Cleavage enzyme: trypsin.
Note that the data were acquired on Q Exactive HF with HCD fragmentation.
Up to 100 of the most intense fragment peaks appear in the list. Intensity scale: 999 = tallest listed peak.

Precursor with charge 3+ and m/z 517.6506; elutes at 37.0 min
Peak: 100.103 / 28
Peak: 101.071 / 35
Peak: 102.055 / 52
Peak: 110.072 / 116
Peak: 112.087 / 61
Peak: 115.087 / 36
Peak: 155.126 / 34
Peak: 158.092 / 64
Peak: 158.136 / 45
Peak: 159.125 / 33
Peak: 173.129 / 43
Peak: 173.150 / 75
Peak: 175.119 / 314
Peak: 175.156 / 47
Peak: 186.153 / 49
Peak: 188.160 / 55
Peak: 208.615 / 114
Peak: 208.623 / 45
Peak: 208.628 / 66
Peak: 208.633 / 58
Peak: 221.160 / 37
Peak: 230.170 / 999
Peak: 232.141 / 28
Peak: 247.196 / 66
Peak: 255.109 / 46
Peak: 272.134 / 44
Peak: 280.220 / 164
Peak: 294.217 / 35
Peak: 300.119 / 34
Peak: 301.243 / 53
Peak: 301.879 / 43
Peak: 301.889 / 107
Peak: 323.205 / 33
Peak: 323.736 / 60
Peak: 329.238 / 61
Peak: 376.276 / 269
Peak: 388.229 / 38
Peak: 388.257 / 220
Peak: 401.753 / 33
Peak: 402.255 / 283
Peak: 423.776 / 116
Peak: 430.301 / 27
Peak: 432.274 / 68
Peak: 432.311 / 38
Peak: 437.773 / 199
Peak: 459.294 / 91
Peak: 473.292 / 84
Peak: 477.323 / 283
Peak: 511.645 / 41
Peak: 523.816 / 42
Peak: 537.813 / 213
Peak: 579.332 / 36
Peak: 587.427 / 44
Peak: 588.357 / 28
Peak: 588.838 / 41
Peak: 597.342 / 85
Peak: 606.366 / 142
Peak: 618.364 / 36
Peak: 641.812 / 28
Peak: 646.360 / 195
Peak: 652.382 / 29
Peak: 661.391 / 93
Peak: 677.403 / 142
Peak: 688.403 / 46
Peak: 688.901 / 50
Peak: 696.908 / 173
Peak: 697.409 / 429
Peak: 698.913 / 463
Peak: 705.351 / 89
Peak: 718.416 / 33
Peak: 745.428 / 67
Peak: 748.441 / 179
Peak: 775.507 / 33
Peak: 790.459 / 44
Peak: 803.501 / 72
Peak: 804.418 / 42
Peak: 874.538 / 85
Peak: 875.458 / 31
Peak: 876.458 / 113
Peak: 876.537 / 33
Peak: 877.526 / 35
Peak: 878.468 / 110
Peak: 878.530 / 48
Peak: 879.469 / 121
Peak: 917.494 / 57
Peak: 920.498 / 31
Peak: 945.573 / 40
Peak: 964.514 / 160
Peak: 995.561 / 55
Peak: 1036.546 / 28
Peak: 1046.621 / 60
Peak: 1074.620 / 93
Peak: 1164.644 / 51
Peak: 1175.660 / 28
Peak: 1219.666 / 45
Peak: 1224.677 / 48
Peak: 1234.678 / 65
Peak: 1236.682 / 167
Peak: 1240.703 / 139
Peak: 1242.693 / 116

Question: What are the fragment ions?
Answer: 376.276 [y1+]; 477.323 [y2+]; 606.366 [y3+]; 677.403 [y4+]; 748.441 [y5+]; 964.514 [y7+]; 587.427 [b1+]; 294.217 [b1++]; 803.501 [b3+]; 402.255 [b3++]; 874.538 [b4+]; 437.773 [b4++]; 945.573 [b5+]; 473.292 [b5++]; 1074.620 [b6+]; 537.813 [b6++]; 1175.660 [b7+]; 588.357 [y3-H2O+]; 579.332 [b7-H2O++]; 775.507 [a3+]; 1046.621 [a6+]; 511.645 [precursor-H2O+++]; 102.055 [imm. E]; 230.170 [intact tag]

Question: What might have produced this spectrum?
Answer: [+229.1629]-K[+229.1629]SEAAETK[+229.1629]
Estimated probability: 99%